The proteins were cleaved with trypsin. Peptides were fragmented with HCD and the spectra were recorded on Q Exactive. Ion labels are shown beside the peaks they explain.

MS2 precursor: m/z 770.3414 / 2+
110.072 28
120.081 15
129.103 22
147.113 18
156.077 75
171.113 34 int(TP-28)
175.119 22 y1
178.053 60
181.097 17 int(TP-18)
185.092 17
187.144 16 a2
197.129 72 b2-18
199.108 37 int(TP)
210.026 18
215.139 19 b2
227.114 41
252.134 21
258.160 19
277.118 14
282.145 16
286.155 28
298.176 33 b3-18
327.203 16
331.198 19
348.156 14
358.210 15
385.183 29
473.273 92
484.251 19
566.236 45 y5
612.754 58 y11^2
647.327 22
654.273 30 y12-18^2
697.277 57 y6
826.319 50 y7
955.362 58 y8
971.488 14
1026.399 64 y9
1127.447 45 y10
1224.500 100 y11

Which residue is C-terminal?
Arginine, symbol R.

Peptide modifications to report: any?
Affirmative: carbamidomethylation on C12.

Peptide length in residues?
14 residues long.

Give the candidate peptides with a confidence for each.
LTTPTAEEMGSC[Carbamidomethyl]SR (0.99)

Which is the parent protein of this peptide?
Uncharacterized protein (BOX15_Mlig007856g2, A0A267DYR8), residues 340 to 353; number of other genes with the same peptide: 2.